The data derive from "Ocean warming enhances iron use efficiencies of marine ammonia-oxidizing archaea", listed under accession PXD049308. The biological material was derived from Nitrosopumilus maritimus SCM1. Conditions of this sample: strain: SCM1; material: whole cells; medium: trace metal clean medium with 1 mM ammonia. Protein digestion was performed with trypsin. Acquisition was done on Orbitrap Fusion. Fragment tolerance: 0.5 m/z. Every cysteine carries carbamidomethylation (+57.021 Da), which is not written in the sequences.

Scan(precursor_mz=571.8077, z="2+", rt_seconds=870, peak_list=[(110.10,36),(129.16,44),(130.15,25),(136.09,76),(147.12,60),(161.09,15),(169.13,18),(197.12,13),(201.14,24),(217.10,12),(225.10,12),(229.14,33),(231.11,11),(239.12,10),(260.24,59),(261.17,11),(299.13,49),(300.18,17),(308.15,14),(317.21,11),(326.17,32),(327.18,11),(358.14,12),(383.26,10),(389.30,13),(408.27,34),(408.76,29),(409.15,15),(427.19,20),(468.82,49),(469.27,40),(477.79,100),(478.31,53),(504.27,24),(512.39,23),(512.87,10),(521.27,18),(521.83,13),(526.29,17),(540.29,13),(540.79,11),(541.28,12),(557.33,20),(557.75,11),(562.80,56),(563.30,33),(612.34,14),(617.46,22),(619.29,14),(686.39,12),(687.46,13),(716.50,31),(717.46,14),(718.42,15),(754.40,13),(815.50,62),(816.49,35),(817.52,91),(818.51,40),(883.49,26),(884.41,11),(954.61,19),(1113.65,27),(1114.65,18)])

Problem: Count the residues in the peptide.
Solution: Number of residues: 10.

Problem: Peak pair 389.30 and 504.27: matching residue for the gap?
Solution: A difference of 114.97 is observed; it matches aspartate (D), residue mass 115.03.

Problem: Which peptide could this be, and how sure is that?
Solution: TSHTVIDELK
Confidence in the match: 99%

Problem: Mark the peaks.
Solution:
mz,ion
110.10,immonium H
129.16,y1-H2O
147.12,y1
161.09,a2
260.24,y2
308.15,b3-H2O
326.17,b3
389.30,y3
427.19,b4
477.79,y8++
504.27,y4
521.27,y9++
526.29,b5
562.80,p-H2O++
617.46,y5
716.50,y6
717.46,y6 M+1
754.40,b7
817.52,y7
818.51,y7 M+1
883.49,b8
884.41,b8 M+1
954.61,y8

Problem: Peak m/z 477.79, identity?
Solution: Assignment for m/z 477.79: y8++, i.e. the last 8 residues (HTVIDELK), charge 2+.

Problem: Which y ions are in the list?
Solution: y1, y2, y3, y4, y5, y6, y7, y8 and y9.